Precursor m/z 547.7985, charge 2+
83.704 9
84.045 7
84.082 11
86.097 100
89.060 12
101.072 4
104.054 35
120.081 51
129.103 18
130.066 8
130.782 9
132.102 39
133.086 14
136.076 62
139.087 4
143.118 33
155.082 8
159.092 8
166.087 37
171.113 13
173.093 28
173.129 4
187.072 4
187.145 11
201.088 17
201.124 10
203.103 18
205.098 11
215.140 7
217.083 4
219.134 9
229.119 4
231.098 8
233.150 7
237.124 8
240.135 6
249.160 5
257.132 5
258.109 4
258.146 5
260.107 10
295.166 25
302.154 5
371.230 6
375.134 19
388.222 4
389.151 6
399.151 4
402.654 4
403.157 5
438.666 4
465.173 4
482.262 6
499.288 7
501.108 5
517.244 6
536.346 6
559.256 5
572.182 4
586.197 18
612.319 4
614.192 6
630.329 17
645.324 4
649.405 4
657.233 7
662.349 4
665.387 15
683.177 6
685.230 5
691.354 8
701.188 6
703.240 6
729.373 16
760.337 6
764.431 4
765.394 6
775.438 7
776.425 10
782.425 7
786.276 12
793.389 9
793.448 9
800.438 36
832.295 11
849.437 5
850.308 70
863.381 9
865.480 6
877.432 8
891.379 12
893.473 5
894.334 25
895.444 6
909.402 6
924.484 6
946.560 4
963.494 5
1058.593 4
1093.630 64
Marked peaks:
mz,ion
132.102,y1
295.166,y2
536.346,y4
665.387,y5
793.448,y6
924.484,y7
171.113,b2
302.154,b3
559.256,b5
800.438,b7
963.494,b8
775.438,y6-18
776.425,y6-17
388.222,y6-18^2
782.425,b7-18
143.118,a2
371.230,EKI internal
389.151,MQE internal
499.288,QEKI internal
517.244,MQEK internal
84.045,imm E-18
84.082,imm K-17
86.097,imm L/I
101.072,imm Q
104.054,imm M
136.076,imm Y
Possible identities:
* GLMQEKIYI 0.99
Chemical formula: C50H83N11O14S; Calculated mass: 1093.5842 Da; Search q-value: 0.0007; Protein's organism: Homo sapiens; Order not shown by the fragments: G1-L2, K6-I7

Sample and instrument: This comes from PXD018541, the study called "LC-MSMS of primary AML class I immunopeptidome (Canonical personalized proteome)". The sample derives from Homo sapiens. Experimental condition: material: xenograft tumor from NSG mouse; clinical group: acute myeloid leukemia; extract: MHC class I peptides. Peptides analyzed as is, no protease digest. The instrument was Q Exactive HF.